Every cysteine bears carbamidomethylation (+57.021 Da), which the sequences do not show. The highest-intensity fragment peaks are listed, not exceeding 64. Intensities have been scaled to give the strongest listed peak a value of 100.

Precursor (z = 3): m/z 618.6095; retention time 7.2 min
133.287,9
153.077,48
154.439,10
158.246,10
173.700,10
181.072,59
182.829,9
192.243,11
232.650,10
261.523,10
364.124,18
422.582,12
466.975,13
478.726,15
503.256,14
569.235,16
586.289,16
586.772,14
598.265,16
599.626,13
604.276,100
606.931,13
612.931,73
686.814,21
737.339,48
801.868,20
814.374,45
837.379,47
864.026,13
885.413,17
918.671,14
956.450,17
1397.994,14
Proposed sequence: (+43.01)-HAETSSGGQAASSHEQAR
Estimated probability: 0.99
Modifications: carbamylation on the N-terminus
Monoisotopic mass: 1852.8048 Da
Share of listed intensity explained: 57%
Organism: Homo sapiens
Precursor neutral mass: 1852.807 Da
Order taken from the database: S6-Q9, S12-H14, E15-R18
Peak annotations:
a1	153.077
b1	181.072
y9(2+)	478.726
y4	503.256
b5	569.235
prec-17(3+)	612.931
y14(2+)	686.814
y15(2+)	737.339
y16(2+)	801.868
y7	814.374
y17(2+)	837.379
y8	885.413
y9	956.450

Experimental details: Organism of origin: Homo sapiens. Sample conditions: strain: U2OS; treatment: hydroxyurea; time: 24 h; extract: His10-SUMO-2 conjugate purification (denaturing). Dissociation method: HCD.